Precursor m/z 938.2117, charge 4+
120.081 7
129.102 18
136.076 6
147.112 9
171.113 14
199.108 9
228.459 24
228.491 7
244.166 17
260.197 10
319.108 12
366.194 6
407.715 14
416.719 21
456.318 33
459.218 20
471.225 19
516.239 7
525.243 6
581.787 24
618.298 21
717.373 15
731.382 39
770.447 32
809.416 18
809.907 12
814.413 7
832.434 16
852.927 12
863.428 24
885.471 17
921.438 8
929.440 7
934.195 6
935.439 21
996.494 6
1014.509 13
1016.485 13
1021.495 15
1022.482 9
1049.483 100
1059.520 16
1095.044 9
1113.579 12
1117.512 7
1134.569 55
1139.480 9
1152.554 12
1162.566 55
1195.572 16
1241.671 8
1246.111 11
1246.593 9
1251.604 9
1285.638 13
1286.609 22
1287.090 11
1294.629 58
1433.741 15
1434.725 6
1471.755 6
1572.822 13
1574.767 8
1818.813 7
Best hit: RNAEFLTCNIPTSNASNNMVTTEKVEN[+0.9840]GQEPVIK, probability 0.98
Modifications: deamidation on N27; Chemical formula: C157H257N45O57S2; Monoisotopic mass: 3748.8036 Da; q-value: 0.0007; Neutral mass: 3748.818 Da
Peak annotations: imm F 120.081; y1-H2O 129.102; y1 147.112; internal-PT-CO 171.113; internal-PT 199.108; y2 260.197; internal-TCN 319.108; b6(2+) 366.194; b7-H2O(2+) 407.715; b7(2+) 416.719; y4 456.318; b8-H2O(2+) 459.218; b4 471.225; b9-H2O(2+) 516.239; b9(2+) 525.243; b10(2+) 581.787; b5 618.298; b6 731.382; y7 770.447; b7-H2O 814.413; b7 832.434; y24(3+) 863.428; y8 885.471; b8 935.439; y9-H2O 996.494; y9 1014.509; b9 1049.483; y19(2+) 1059.520; y20(2+) 1095.044; y10 1113.579; a10 1134.569; b10 1162.566; y22(2+) 1195.572; y11 1241.671; y23(2+) 1246.111; y24(2+) 1294.629; y13 1471.755; y14 1572.822

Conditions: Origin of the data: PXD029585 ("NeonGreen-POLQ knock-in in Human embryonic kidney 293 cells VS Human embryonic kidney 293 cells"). Sample from Homo sapiens. The sample: strain: HEK-293T; material: nuclear extract; extract: mNeonGreen-Trap immunoprecipitation. Enzymatic digestion was performed using trypsin. The mass spectrometer used was Orbitrap Exploris 480, with HCD as the fragmentation method.